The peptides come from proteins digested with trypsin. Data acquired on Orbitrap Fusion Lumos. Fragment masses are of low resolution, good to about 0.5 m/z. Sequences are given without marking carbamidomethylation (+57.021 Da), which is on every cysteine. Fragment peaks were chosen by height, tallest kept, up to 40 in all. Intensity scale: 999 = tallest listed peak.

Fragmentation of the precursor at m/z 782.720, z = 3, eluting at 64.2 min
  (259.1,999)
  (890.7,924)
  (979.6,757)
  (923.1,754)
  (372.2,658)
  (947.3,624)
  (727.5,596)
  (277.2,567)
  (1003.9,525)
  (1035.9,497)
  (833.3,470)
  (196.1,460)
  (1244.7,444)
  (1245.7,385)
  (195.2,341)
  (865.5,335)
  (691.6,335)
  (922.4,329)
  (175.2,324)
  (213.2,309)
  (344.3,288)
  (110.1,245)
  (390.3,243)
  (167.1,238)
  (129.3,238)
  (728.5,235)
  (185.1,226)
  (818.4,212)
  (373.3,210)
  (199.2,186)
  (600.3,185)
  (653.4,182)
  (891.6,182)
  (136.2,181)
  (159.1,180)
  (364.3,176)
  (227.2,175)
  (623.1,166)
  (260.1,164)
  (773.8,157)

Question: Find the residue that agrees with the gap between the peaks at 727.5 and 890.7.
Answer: The difference is 163.2, which corresponds to tyrosine (Y), residue mass 163.1.

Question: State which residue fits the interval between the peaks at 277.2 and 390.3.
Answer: It works out to 113.1, which fits leucine or isoleucine (L/I) (residue mass 113.1).

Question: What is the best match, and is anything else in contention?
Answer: EM[+15.9949]LLDAM[+15.9949]EHPEKYPQLTIR (high, 99%)

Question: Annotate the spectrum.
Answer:
| m/z | ion |
|---|---|
| 110.1 | imm H |
| 136.2 | imm Y |
| 175.2 | y(1) |
| 195.2 | y(3)^2 |
| 259.1 | b(2)-H2O |
| 277.2 | b(2) |
| 364.3 | y(6)^2 |
| 372.2 | b(3)-H2O |
| 373.3 | b(3)-H2O 13C |
| 390.3 | b(3) |
| 600.3 | b(10)^2 or b(5)-H2O |
| 623.1 | y(10)^2 |
| 653.4 | y(16)^3 or b(16)^3 |
| 691.6 | y(11)^2 |
| 727.5 | y(6) |
| 728.5 | y(6) 13C |
| 818.4 | b(7)-H2O |
| 890.7 | y(7) |
| 891.6 | y(7) 13C |
| 922.4 | y(15)^2 |
| 1035.9 | y(17)^2 |
| 1244.7 | y(10) |
| 1245.7 | y(10) 13C |

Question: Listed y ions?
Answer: y1, y3, y6, y7, y10, y11, y15 and y17.

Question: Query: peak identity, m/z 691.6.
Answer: The peak at m/z 691.6 is assigned to y(11)^2, which represents the last 11 residues (HPEKYPQLTIR), charge 2+.

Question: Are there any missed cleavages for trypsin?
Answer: 1, located after K12.